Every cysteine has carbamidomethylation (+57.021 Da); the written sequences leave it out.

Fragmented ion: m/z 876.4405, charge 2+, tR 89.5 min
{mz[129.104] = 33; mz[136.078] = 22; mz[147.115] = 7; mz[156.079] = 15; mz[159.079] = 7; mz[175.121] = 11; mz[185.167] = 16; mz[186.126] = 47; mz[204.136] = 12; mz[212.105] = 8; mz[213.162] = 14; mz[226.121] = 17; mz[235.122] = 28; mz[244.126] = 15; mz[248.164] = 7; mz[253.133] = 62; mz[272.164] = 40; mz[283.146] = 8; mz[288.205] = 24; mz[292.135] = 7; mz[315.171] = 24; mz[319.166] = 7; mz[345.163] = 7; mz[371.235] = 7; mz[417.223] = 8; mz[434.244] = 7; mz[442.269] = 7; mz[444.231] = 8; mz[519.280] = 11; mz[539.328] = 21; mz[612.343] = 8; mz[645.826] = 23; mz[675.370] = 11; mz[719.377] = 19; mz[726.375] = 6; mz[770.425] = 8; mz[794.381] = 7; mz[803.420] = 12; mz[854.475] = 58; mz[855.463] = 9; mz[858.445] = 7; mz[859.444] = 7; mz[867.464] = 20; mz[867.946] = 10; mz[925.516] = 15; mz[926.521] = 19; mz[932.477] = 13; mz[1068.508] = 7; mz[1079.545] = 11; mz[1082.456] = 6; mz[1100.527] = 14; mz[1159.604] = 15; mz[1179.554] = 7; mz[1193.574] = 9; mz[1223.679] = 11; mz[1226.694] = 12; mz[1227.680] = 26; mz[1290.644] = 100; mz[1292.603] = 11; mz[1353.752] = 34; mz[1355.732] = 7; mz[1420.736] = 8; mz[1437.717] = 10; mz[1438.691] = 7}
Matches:
  GSVAFPNFEQGVACLR | confident, 99%
Mods: only the fixed ones | Precursor error: +11.6 ppm | Backbone bonds with an ion: 10 of 15 | From protein: Alkyldihydroxyacetonephosphate synthase, peroxisomal (AGPS, O00116) | Residues: 391-406 | Species: Homo sapiens | Observed mass: 1750.866 Da
Peak identities:
mz,ion
175.121,y1
226.121,b3-18
288.205,y2
315.171,b4
345.163,internal-ACL
444.231,b5-18
519.280,y4
645.826,y11^2+
675.370,y6
803.420,y7
932.477,y8
1079.545,y9
1193.574,y10
1290.644,y11
1437.717,y12

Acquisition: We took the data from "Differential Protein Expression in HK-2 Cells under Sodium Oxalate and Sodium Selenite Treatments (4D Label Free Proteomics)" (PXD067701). Origin (species): Homo sapiens. The protease used was trypsin. Spectra from Q Exactive, fragmentation method HCD.